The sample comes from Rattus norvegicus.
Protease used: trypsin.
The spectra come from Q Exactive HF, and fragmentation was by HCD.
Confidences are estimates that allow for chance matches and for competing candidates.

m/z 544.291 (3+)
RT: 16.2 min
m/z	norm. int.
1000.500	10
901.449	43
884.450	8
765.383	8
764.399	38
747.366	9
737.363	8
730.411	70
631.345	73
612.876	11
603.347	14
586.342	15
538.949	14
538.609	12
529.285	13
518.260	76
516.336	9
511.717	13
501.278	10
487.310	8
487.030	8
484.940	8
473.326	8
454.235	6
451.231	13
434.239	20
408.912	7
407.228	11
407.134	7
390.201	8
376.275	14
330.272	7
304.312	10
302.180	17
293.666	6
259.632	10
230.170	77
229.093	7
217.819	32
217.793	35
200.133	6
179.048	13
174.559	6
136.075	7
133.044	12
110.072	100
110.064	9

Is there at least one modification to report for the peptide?
Yes, the peptide bears a TMT 6/10/11-plex tag on the N-terminus, carbamidomethylation on C1, a TMT 6/10/11-plex tag on K6 and carbamidomethylation on C9.

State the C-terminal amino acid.
C, that is, cysteine.

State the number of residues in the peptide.
A total of 9 residues.

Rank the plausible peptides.
(+229.16)-C(+57.02)QIVHK(+229.16)NNC(+57.02)
How sure: 0.99

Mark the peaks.
y1 179.048
y3 407.134
y4 764.399
y5 901.449
y5++ 451.231
b1 390.201
b2 518.260
b3 631.345
b4 730.411
b5++ 434.239
y4-NH3 747.366
a3 603.347
p-NH3+++ 538.609
internal NN 229.093
immonium H 110.072
immonium C(cam) 133.044
tag ion 230.170

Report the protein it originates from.
Prolactin (Prl, P01237), residues 218 to 226.

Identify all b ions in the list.
b1, b2, b3, b4 and b5.